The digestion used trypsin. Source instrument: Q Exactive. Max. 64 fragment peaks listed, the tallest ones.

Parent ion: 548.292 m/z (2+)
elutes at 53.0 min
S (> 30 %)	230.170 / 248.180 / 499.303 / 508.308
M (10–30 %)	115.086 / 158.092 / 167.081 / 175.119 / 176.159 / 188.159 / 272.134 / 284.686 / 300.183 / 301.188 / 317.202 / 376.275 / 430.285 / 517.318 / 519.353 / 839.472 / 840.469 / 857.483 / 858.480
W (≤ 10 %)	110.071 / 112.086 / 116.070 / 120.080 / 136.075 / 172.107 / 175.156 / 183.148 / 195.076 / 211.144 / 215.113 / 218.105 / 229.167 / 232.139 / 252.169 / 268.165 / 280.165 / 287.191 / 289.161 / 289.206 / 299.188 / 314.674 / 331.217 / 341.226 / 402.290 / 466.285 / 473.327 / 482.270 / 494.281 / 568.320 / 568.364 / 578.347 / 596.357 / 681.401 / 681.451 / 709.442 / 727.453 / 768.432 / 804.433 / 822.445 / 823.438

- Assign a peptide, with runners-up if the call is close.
  (+229.16)-SLS(+79.97)PLGGR [0.99]

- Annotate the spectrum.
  {"175.119": "y1 +R", "232.139": "y2 +G", "289.161": "y3 +G", "499.303": "y5 +PL", "317.202": "b1 +(+229.16)-S", "430.285": "b2 +L", "158.092": "y1-NH3", "215.113": "y2-NH3", "272.134": "y3-NH3", "482.270": "y5-NH3", "568.320": "y6-H3PO4", "681.401": "y7-H3PO4", "596.357": "b4-H3PO4", "709.442": "b5-H3PO4", "289.206": "a1", "402.290": "a2", "268.165": "int PLG", "112.086": "imm. R-NH3", "230.170": "tag ion"}